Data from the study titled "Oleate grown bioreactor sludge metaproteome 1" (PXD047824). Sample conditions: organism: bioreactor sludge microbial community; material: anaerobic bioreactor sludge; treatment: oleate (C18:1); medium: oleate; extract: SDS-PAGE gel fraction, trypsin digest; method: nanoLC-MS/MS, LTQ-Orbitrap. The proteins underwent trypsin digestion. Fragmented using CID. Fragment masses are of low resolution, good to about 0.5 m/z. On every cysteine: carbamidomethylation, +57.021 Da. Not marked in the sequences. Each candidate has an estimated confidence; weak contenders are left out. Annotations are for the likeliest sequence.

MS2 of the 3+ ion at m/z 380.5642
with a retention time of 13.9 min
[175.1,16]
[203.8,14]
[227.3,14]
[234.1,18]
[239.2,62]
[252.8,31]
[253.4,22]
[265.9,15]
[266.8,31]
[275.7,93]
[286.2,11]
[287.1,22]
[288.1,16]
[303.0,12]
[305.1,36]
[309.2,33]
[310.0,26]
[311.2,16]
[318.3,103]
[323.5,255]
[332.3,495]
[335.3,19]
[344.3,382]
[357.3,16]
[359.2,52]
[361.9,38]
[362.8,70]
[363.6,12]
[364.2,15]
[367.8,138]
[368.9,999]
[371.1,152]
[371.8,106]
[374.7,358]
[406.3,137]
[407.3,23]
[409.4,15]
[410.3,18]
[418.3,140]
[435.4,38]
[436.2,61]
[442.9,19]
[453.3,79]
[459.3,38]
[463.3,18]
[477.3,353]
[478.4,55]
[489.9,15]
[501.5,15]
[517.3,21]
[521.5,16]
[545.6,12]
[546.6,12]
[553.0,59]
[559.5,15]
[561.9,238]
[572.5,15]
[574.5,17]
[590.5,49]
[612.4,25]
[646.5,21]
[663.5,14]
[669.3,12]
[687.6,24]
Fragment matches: y3 = 305.1 | y4 = 406.3 | y5 = 477.3 | y6 = 590.5 | y7 = 687.6 | y7++ = 344.3 | b4 = 453.3 | b5++ = 275.7 | b6++ = 332.3 | b7++ = 367.8 | b8++ = 418.3 | b4-H2O = 435.4 | b6-H2O++ = 323.5 | precursor-H2O+++ = 374.7 | y4 M+1 = 407.3 | y5 M+1 = 478.4
Best hit: QKPVPIATASK (0.99)
Chemical formula: C51H90N14O15
Calculated mass: 1138.6710 Da
Intensity explained: 50%
Precursor neutral mass: 1138.671 Da
Order taken from the database: Q1-V4, A9-K11